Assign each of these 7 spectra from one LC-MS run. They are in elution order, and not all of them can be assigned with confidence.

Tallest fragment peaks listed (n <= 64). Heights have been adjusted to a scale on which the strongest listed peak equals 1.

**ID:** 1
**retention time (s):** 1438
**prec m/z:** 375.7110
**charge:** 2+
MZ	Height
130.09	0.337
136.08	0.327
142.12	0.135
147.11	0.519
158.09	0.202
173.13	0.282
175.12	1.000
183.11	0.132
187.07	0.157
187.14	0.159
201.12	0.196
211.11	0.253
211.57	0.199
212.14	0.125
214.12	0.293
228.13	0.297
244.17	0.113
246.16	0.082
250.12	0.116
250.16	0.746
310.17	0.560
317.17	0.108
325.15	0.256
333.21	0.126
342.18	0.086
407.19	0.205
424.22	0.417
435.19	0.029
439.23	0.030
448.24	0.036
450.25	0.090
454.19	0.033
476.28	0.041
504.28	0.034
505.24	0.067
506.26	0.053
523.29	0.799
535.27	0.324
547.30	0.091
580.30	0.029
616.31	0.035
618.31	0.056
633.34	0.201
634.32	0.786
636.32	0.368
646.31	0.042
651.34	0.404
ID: unknown
Neutral mass: 749.407 Da

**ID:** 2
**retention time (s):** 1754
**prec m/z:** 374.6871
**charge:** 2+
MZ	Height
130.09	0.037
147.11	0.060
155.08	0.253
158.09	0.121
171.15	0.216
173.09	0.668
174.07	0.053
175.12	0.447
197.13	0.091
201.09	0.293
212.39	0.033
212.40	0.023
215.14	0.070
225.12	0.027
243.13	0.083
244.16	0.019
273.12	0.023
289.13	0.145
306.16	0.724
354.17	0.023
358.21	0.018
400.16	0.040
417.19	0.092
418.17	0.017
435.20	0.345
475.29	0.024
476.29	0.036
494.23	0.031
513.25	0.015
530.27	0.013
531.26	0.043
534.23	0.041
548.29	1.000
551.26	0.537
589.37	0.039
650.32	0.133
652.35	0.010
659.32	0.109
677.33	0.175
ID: no peptide assigned
Neutral mass: 747.360 Da

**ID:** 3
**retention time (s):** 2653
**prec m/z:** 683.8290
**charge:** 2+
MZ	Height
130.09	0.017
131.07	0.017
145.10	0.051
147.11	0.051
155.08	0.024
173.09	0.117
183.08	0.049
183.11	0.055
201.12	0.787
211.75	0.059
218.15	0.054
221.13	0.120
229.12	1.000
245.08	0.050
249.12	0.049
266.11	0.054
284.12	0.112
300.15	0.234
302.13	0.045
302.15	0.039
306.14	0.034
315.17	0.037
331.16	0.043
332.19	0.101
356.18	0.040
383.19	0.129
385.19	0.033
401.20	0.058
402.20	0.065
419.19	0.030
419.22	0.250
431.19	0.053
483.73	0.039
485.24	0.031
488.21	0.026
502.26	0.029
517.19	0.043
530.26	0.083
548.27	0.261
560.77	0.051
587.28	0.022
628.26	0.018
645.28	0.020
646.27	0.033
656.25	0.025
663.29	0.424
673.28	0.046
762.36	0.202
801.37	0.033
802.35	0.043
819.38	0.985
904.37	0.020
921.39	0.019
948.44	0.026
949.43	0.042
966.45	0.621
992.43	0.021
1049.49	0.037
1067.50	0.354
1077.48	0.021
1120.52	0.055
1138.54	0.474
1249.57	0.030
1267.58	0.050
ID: no confident match
Neutral mass: 1365.643 Da

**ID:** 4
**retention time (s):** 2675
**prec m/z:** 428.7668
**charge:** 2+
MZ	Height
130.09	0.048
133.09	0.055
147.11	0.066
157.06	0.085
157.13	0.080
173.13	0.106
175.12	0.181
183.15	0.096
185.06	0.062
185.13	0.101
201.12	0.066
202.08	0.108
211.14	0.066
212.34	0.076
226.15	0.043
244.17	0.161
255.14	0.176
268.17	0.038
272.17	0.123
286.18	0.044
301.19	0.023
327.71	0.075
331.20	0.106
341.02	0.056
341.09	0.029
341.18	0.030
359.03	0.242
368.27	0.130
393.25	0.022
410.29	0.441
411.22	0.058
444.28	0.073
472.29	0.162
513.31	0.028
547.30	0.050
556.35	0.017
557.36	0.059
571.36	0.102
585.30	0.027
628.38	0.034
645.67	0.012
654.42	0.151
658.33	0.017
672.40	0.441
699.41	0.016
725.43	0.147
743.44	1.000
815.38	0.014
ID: no peptide assigned
Neutral mass: 855.519 Da

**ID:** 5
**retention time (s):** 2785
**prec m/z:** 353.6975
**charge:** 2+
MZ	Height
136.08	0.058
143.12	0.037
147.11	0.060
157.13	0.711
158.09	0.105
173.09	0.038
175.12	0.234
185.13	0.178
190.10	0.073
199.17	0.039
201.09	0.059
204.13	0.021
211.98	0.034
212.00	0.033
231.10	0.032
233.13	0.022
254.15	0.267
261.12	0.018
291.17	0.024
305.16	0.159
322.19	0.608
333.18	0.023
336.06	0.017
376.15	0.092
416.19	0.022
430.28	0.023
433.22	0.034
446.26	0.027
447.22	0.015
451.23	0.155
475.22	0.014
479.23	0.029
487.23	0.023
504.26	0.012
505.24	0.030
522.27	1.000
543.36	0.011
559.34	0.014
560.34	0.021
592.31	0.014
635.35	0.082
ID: unassigned
Neutral mass: 705.380 Da

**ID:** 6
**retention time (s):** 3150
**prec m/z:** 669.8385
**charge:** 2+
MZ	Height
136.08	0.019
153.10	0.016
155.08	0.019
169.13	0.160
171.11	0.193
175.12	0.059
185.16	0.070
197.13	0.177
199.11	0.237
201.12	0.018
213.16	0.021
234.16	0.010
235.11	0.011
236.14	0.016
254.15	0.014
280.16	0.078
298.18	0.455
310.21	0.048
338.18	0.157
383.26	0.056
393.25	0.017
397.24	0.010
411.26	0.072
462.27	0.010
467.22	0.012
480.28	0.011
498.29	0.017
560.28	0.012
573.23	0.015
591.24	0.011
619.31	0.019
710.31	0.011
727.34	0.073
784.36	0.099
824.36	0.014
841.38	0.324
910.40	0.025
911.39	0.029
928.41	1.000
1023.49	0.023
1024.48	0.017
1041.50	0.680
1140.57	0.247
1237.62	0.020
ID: no peptide assigned
Neutral mass: 1337.662 Da

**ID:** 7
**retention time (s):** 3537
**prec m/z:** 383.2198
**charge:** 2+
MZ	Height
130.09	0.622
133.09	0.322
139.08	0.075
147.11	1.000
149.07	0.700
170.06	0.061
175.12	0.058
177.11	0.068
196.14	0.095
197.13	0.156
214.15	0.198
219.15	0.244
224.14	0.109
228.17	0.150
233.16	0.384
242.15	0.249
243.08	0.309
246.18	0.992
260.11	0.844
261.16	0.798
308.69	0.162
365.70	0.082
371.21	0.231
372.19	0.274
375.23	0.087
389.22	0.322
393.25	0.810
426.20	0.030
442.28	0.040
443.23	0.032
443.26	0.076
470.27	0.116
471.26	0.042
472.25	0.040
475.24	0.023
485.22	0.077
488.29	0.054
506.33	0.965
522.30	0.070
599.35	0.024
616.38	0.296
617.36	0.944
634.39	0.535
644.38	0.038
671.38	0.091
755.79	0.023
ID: no confident match
Neutral mass: 764.425 Da

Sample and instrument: Origin (species): Mus musculus. Conditions of this sample: strain: AML12; material: hepatocyte cell line cells; genotype: doxycycline-inducible Uhrf2-BioID; treatment: doxycycline + MG-132; dose: doxycycline 10 ug/ml, MG-132 5 uM; medium: DMEM, 10% FBS, 1% penicillin/streptomycin, 50 uM biotin; extract: streptavidin pull-down of biotinylated proteins. Proteolysis was carried out with trypsin. The instrument used was Q Exactive HF.